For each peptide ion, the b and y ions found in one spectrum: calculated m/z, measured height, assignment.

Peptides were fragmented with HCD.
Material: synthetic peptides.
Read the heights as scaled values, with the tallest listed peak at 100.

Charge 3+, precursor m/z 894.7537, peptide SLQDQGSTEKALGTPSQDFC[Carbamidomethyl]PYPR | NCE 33
1608.748 11 "y14"
1537.710 11 "y13"
1424.626 38 "y12"
1416.697 7 "b14"
1367.605 7 "y11"
1266.557 100 "y10"
1258.627 6 "b12"
1177.540 11 "y21++"
1169.504 36 "y9"
1145.543 12 "b11"
1120.026 4 "y20++"
1082.472 16 "y8"
1055.997 6 "y19++"
954.414 36 "y7"
839.387 47 "y6"
817.369 6 "b8"
692.318 35 "y5"
633.782 42 "y10++"
629.289 4 "b6"
572.267 5 "b5"
541.740 5 "y8++"
532.288 52 "y4"
444.209 8 "b4"
329.182 17 "b3"
272.172 21 "y2"
201.123 23 "b2"
175.119 9 "y1"

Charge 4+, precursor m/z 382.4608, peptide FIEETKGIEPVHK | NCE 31
1008.584 4 "y9"
907.536 3 "y8"
805.409 9 "b7"
779.441 34 "y7"
722.420 7 "y6"
633.838 23 "y11++"
622.332 10 "b11++"
620.293 3 "b5"
609.336 19 "y5"
569.317 9 "y10++"
524.271 3 "b9++"
504.795 19 "y9++"
480.293 100 "y4"
459.750 16 "b8++"
454.272 16 "y8++"
305.171 4 "y5++"
284.172 96 "y2"
261.160 25 "b2"
240.650 23 "y4++"
147.113 52 "y1"
142.589 3 "y2++"

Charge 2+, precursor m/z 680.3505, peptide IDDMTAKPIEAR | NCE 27
1246.610 3 "y11"
1185.582 1 "b11"
1114.545 14 "b10"
1016.556 5 "y9"
985.502 2 "b9"
885.515 32 "y8"
872.418 1 "b8"
784.468 39 "y7"
775.365 5 "b7"
713.430 35 "y6"
647.271 12 "b6"
623.808 41 "y11++"
585.336 100 "y5"
576.233 9 "b5"
566.295 68 "y10++"
557.776 1 "b10++"
508.781 27 "y9++"
488.283 2 "y4"
475.186 4 "b4"
443.261 9 "y8++"
392.737 1 "y7++"
375.199 3 "y3"
357.219 2 "y6++"
344.145 36 "b3"
246.156 47 "y2"
229.118 5 "b2"
175.119 8 "y1"

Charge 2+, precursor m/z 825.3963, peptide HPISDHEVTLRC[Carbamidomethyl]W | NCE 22
1512.726 4 "y12"
1415.674 18 "y11"
1302.590 7 "y10"
1215.557 2 "y9"
1129.564 2 "b10"
1100.531 17 "y8"
963.472 2 "y7"
915.432 3 "b8"
834.429 5 "y6"
756.867 100 "y12++"
735.361 4 "y5"
723.351 8 "b12++"
708.340 14 "y11++"
687.321 2 "b6"
651.798 3 "y10++"
643.336 4 "b11++"
634.313 3 "y4"
550.262 12 "b5"
521.229 3 "y3"
348.203 5 "b3"
235.119 37 "b2"

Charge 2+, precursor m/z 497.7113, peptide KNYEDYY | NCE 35
813.341 13 "b6"
650.278 47 "b5"
535.251 13 "b4"
406.208 12 "b3"
345.145 8 "y2"
268.129 1 "b4++"
243.145 8 "b2"
182.081 100 "y1"

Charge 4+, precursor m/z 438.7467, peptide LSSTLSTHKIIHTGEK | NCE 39
1062.605 10 "y9"
925.547 54 "y8"
797.452 68 "y7"
684.367 50 "y6"
682.388 16 "y12++"
625.846 23 "y11++"
582.330 13 "y10++"
571.283 80 "y5"
531.806 30 "y9++"
463.277 9 "y8++"
434.225 100 "y4"
333.177 42 "y3"
286.145 10 "y5++"
276.155 9 "y2"
201.123 41 "b2"
147.113 96 "y1"

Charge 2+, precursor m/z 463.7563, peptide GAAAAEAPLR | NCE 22
798.447 14 "y8"
727.410 44 "y7"
656.373 100 "y6"
585.336 72 "y5"
542.257 7 "b7"
471.220 12 "b6"
456.293 41 "y4"
399.727 27 "y8++"
385.256 22 "y3"
364.208 9 "y7++"
342.177 28 "b5"
328.690 10 "y6++"
271.140 43 "b4"
200.103 47 "b3"
175.119 1 "y1"
129.066 13 "b2"

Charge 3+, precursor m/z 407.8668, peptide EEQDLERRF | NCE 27
546.775 18 "y8++"
528.757 1 "b8++"
502.178 1 "b4"
482.254 100 "y7++"
478.288 2 "y3"
418.225 89 "y6++"
360.711 47 "y5++"
322.187 1 "y2"
304.169 13 "y4++"
259.092 1 "b2"
239.648 11 "y3++"
166.086 1 "y1"

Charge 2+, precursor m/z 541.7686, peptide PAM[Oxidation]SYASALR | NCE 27
985.477 47 "y9"
914.440 79 "y8"
908.418 2 "b9"
795.334 2 "b8"
767.405 100 "y7"
724.297 2 "b7"
680.373 42 "y6"
637.265 6 "b6"
566.228 9 "b5"
517.309 67 "y5"
493.242 15 "y9++"
457.724 28 "y8++"
446.272 26 "y4"
403.165 14 "b4"
359.240 9 "y3"
316.133 58 "b3"
288.203 4 "y2"
175.119 14 "y1"
169.097 69 "b2"

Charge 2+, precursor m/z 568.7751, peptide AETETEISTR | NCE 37
1065.506 1 "y9"
936.463 67 "y8"
861.384 1 "b8"
835.416 35 "y7"
706.373 100 "y6"
605.325 40 "y5"
533.257 1 "y9++"
532.225 1 "b5"
476.283 53 "y4"
431.177 1 "b4"
363.199 46 "y3"
353.690 1 "y6++"
302.135 11 "b3"
276.167 8 "y2"
201.087 63 "b2"
175.119 16 "y1"

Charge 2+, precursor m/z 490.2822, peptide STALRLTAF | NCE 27
814.478 47 "b8"
791.477 100 "y7"
743.441 33 "b7"
720.440 33 "y6"
642.393 8 "b6"
607.356 15 "y5"
529.309 9 "b5"
237.123 30 "y2"
189.087 34 "b2"
166.086 95 "y1"

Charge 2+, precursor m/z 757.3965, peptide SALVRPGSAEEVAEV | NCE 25
1396.707 5 "b14"
1267.664 52 "b13"
1242.632 3 "y12"
1196.627 63 "b12"
1143.564 8 "y11"
1097.559 60 "b11"
987.463 13 "y10"
968.516 15 "b10"
839.473 6 "b9"
768.436 4 "b8"
698.857 67 "b14++"
681.404 2 "b7"
678.362 2 "y13++"
675.320 1 "y6"
634.336 95 "b13++"
621.820 1 "y12++"
598.817 100 "b12++"
549.283 85 "b11++"
546.277 2 "y5"
527.330 39 "b5"
484.762 6 "b10++"
417.234 6 "y4"
371.229 9 "b4"
318.166 26 "y3"
272.160 16 "b3"
247.129 23 "y2"
159.076 4 "b2"
118.086 3 "y1"